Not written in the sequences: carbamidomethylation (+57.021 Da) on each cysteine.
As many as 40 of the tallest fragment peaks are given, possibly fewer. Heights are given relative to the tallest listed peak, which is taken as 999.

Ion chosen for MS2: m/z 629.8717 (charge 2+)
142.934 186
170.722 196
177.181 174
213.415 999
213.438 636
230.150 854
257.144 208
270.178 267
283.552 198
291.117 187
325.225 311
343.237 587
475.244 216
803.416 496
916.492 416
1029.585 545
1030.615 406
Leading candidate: TKLLSQLEQAK
Reliability: fairly high
Modified residues: none; Calculated mass: 1257.7293 Da; Bond coverage: 4 of 10; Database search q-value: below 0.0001; From protein: PspA protein (pspA, P9WHP5); Residues: 152-162; Taxon: Mycobacterium tuberculosis; Measured neutral mass: 1257.729 Da; Stretches of unproven order: T1-K2, S5-L7, E8-K11
Peak assignments: b2+ (230.15), b3-H2O+ (325.23), b3+ (343.24), y4+ (475.24), y7+ (803.42), y8+ (916.49), y9+ (1029.59)

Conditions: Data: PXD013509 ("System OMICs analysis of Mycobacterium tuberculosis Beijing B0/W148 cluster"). Source organism: Mycobacterium tuberculosis. Sample conditions: material: cells; medium: Middlebrook 7H9 with OADC; extract: whole-cell lysate, in-gel trypsin digest. Peptides were generated by digestion with trypsin. Measurements were performed with Q Exactive as the instrument.